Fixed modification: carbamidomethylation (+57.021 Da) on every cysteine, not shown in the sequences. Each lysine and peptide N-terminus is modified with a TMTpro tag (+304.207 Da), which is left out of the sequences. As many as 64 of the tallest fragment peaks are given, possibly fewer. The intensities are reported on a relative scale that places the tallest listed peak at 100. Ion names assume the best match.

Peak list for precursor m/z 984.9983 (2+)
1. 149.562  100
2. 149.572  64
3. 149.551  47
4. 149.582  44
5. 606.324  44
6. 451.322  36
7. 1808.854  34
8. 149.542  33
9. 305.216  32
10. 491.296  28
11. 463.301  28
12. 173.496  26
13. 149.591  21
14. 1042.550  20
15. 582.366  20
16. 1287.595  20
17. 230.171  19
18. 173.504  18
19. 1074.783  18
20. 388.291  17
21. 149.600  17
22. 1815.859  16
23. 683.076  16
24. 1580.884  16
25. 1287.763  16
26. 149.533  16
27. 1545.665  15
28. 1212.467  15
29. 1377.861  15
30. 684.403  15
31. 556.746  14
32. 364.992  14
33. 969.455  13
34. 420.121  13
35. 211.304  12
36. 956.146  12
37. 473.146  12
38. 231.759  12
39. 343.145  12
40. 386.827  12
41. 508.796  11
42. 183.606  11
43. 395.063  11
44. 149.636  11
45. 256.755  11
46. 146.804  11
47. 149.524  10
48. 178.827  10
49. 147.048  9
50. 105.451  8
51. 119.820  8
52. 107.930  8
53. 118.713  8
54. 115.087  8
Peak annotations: [(606.324, "b2"), (451.322, "y1"), (305.216, "tag ion"), (491.296, "b1"), (463.301, "a1"), (1042.550, "y6"), (582.366, "y2")]
Call: WDYSATEETMK
Conf.: 99%
Runners-up: none found
PTMs: only the fixed ones | Formula: C75[13C]14H135N15[15N]4O28S | Monoisotopic mass: 1967.9796 Da | Error: +1.3 ppm | Explained intensity: 19% | Protein: Lariat debranching enzyme (Dbr1, Q923B1) | Protein positions: 315-325 | Taxon: Mus musculus | Observed mass: 1967.982 Da | Residues the ladder does not order: Y3-A5, T6-T9

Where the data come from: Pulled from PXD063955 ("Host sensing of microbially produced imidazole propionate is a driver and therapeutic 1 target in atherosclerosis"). The sample derives from Mus musculus. The digesting enzyme was trypsin. Instrument and fragmentation method: Orbitrap Fusion, HCD.